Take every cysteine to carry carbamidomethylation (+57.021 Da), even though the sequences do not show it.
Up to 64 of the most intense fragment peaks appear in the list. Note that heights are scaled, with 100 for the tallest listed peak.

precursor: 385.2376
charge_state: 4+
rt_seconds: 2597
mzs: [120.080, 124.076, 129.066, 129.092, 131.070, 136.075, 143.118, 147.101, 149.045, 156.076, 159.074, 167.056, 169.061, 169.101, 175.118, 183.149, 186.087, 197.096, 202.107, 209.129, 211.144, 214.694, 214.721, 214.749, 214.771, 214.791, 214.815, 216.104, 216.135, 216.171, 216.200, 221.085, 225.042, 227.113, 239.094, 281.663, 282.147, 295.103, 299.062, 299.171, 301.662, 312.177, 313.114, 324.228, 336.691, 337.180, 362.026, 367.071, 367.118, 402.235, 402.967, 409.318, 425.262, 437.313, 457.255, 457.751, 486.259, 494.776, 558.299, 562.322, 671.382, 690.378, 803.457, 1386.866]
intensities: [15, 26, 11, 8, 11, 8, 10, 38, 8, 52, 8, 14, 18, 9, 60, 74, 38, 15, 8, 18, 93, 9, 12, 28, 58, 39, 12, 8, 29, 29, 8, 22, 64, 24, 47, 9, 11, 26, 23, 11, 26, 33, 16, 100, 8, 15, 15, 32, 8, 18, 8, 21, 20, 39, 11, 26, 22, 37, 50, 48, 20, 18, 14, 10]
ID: PLLLLGQLQHLHR
Confidence: 0.99
Mods: none; Monoisotopic mass: 1536.9253 Da; Bonds covered: 10 of 12; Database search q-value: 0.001; Order not fixed by the main ion series: P1-L2, G6-Q7
Peak identities: 175.118 (y(1)); 183.149 (a(2)); 211.144 (b(2)); 281.663 (y(4)++); 299.171 (int. LGQ); 312.177 (y(2)); 324.228 (b(3)); 337.180 (y(5)-NH3++); 402.235 (y(6)++); 409.318 (a(4)); 425.262 (y(3)); 437.313 (b(4)); 457.751 (y(7)-NH3++); 486.259 (y(8)-NH3++); 494.776 (y(8)++); 562.322 (y(4)); 690.378 (y(5)); 803.457 (y(6))

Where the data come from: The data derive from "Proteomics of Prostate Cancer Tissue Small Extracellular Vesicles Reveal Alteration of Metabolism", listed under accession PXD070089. This sample is of Mus musculus origin. sEVs isolated by ultracentrifugation with an iodixanol cushion; urea lysis, reduction and alkylation, acetone precipitation, trypsin digestion, C18 desalting; label-free LC-MS/MS on a Q Exactive HF. Sample conditions: material: prostate tissue small extracellular vesicles; extract: ultracentrifugation with iodixanol density cushion. The peptides result from digestion with trypsin. Fragment spectra were generated by HCD and measured on Q Exactive HF.